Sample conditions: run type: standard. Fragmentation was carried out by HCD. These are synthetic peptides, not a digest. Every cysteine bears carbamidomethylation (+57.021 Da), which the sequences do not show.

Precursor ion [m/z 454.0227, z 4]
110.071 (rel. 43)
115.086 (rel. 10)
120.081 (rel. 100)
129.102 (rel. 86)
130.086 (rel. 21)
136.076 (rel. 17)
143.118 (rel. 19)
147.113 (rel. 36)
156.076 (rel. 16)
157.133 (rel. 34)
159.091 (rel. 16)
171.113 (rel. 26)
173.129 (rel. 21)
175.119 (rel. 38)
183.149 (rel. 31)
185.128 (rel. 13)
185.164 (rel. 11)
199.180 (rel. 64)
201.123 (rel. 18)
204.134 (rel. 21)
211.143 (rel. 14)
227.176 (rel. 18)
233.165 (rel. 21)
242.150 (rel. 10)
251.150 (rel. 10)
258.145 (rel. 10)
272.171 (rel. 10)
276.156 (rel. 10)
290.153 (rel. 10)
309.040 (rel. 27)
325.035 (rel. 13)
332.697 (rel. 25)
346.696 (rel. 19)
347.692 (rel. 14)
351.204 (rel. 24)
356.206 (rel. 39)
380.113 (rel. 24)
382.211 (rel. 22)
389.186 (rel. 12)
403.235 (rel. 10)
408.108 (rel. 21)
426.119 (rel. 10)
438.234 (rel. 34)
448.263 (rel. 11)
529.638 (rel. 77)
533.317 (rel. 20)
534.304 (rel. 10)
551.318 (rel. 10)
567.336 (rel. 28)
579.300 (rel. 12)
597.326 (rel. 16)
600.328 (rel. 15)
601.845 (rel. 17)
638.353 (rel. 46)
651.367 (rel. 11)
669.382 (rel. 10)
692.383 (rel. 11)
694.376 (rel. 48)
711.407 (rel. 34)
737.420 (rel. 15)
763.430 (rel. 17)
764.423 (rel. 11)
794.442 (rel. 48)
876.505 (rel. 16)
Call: LILDRHGLALPWRPR
Confidence: confident
Modified residues: none
Molecular formula: C84H137N27O18
Matched intensity: 34%
Bonds covered: 10 of 14
Explained peaks: [(110.071, "imm(H)"), (159.091, "imm(W)"), (175.119, "y1"), (199.180, "a2"), (227.176, "b2"), (242.150, "internal GLA"), (272.171, "y2"), (347.692, "y5-NH3++"), (356.206, "y5++"), (403.235, "b7++"), (448.263, "y7++"), (529.638, "y13+++"), (533.317, "y9++"), (567.336, "y14+++"), (597.326, "y4-NH3"), (601.845, "y10++"), (694.376, "y5-NH3"), (711.407, "y5"), (737.420, "y12++")]